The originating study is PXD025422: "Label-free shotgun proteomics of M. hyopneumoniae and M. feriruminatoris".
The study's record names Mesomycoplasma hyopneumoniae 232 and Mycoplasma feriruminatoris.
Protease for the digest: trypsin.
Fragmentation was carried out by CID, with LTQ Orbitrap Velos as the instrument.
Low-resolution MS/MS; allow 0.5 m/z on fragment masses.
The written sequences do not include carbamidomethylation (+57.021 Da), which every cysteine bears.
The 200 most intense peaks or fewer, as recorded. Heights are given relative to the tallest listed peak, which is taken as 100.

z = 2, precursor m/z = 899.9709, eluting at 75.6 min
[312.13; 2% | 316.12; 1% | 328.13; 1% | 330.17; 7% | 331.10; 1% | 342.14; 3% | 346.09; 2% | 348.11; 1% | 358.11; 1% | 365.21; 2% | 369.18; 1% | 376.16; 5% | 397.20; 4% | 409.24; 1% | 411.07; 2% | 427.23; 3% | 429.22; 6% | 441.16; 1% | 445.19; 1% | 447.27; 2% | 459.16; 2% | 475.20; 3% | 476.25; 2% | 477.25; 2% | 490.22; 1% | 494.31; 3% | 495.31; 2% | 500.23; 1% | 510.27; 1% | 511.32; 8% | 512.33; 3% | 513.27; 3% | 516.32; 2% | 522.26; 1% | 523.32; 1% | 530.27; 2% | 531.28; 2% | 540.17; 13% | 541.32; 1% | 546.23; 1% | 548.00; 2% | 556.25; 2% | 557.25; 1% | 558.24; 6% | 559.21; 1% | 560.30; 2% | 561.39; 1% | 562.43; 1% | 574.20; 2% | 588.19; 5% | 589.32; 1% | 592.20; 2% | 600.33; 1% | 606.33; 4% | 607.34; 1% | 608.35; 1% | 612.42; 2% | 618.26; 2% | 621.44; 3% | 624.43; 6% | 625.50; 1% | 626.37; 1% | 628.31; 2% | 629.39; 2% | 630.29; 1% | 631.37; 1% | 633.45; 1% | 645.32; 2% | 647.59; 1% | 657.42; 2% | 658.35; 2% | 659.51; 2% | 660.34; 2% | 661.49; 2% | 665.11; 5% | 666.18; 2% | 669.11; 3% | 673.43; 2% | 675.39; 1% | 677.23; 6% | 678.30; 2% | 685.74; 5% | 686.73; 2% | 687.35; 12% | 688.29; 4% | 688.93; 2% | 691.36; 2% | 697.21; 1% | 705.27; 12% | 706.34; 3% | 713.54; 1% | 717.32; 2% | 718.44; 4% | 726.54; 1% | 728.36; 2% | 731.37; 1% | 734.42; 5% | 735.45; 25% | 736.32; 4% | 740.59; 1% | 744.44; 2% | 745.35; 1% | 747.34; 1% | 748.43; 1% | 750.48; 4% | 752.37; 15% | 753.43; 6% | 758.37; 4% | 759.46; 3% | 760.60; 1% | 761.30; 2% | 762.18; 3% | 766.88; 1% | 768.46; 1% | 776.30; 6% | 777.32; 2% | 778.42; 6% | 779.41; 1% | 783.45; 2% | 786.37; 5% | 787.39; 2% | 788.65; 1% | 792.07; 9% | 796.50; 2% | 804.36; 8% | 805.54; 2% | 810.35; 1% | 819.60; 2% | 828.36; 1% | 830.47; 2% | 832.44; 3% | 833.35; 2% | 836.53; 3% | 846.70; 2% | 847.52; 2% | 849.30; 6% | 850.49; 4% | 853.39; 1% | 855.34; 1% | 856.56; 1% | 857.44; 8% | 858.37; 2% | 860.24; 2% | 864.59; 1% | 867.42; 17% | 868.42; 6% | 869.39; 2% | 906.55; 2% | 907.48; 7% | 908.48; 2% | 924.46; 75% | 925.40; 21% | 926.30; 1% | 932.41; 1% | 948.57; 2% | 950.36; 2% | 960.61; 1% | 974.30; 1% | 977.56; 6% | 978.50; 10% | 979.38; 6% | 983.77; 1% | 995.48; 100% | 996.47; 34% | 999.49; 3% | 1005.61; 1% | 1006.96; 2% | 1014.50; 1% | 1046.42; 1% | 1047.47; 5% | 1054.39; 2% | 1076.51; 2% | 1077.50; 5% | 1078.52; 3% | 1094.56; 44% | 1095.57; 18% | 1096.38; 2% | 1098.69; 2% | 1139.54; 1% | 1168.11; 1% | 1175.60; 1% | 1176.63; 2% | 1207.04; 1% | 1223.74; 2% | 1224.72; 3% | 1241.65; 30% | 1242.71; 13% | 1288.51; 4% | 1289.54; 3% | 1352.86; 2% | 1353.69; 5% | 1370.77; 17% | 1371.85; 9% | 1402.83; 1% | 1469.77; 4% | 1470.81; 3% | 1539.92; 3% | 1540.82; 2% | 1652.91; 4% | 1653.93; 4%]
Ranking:
- SEIVEFVAGDQINHLK, confident
Formula: C80H127N21O26
Explained intensity: 68%
Cleavages seen: 13 of 15
Assignments: 397.20 y3; 511.32 y4; 624.43 y5; 752.37 y6; 867.42 y7; 924.46 y8; 995.48 y9; 1094.56 y10; 1241.65 y11; 1370.77 y12; 1469.77 y13; 792.07 y14^2+; 330.17 b3; 429.22 b4; 558.24 b5; 705.27 b6; 804.36 b7; 1047.47 b10; 1288.51 b12; 1652.91 b15; 494.31 y4-17; 606.33 y5-18; 734.42 y6-18; 907.48 y8-17; 977.56 y9-18; 978.50 y9-17; 1077.50 y10-17; 1353.69 y12-17; 540.17 b5-18; 687.35 b6-18; 786.37 b7-18; 857.44 b8-18; 776.30 a7; 735.45 y13^2+ or y6-17; 512.33 y4 isotope; 541.32 b5-18 isotope; 559.21 b5 isotope; 625.50 y5 isotope; 706.34 b6 isotope; 753.43 y6 isotope; 787.39 b7-18 isotope; 805.54 b7 isotope; 858.37 b8-18 isotope; 868.42 y7 isotope; 908.48 y8-17 isotope; 925.40 y8 isotope; 979.38 y9-17 isotope; 996.47 y9 isotope; 1078.52 y10-17 isotope; 1095.57 y10 isotope; 1242.71 y11 isotope; 1289.54 b12 isotope; 1371.85 y12 isotope; 1470.81 y13 isotope; 1653.93 b15 isotope